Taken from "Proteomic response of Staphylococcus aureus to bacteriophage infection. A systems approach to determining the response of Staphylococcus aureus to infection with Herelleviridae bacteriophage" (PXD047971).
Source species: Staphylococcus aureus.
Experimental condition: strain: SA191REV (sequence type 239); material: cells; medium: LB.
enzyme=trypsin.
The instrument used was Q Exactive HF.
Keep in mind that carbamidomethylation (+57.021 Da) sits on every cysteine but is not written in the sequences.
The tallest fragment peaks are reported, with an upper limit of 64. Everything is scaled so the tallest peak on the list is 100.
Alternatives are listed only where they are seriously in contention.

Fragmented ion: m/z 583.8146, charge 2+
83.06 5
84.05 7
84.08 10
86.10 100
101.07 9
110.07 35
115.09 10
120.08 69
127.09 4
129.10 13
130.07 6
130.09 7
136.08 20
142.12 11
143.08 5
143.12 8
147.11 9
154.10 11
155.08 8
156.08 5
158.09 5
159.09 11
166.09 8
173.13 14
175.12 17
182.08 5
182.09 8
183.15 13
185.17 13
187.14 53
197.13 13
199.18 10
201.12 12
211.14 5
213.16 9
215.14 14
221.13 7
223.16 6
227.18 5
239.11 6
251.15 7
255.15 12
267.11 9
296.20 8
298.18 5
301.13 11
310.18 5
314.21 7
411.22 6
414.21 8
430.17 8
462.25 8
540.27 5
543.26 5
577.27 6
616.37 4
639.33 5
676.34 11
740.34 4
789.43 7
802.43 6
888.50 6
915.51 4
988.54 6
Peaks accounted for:
| m/z | ion |
|---|---|
| 86.10 | imm L/I |
| 120.08 | imm F |
| 187.14 | a2 |
| 175.12 | y1 |
| 215.14 | b2 |
| 197.13 | b2-H2O |
| 676.34 | y6-CH4SO |
| 296.20 | b3-H2O |
| 462.25 | y4-CH4SO |
| 314.21 | b3 |
| 789.43 | y7-CH4SO |
| 888.50 | y8-CH4SO |
| 577.27 | y5-CH4SO |
| 158.09 | y1-NH3 |
| 740.34 | y6 |
Likeliest peptide: LTVLVDM[+15.9949]FGR
Reliability: fairly confident
Mods: oxidation on M7
Theoretical neutral mass: 1165.6165 Da
Share of listed intensity explained: 44%
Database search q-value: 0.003
Protein: Transcription termination/antitermination protein NusG (nusG, P0A095)